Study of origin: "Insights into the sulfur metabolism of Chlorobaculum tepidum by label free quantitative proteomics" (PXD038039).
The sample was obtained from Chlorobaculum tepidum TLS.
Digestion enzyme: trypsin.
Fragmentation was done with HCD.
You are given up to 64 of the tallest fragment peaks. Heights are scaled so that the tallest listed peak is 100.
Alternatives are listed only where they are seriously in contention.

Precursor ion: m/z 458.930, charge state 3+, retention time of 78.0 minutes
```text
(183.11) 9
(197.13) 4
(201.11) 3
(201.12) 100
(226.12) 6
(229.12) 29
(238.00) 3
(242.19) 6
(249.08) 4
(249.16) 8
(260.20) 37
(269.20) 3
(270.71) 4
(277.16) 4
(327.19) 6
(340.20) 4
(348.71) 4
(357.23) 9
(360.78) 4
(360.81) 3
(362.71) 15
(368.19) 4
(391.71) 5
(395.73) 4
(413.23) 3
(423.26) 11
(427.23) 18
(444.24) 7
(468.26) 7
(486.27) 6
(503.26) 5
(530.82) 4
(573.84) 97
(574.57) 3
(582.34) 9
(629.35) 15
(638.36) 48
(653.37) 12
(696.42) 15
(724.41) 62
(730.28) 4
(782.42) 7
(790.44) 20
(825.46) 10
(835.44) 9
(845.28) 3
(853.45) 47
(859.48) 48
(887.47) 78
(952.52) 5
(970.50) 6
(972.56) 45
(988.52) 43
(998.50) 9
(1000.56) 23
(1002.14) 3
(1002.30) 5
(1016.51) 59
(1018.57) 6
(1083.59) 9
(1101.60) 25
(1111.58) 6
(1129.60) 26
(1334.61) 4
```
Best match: VESLRPQAAYIK
ID confidence: 90%
Chemical formula: C62H103N17O18 | Bonds covered: 5 of 11 | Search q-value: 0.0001 | Protein: Probable phosphoketolase (CT1524, Q8KCA0) | Measured neutral mass: 1373.768 Da | Order not fixed by the main ion series: S3-R5, P6-A9, I11-K12
Peak labels:
ion	m/z
a2	201.12
y10++	573.84
y11++	638.36
y2	260.20
b2	229.12
y7	790.44
y11-H2O++	629.35
y3	423.26
int SLR	357.23
int ESLR	486.27
y2-H2O	242.19
b9	952.52
int PQAA	368.19
y7++	395.73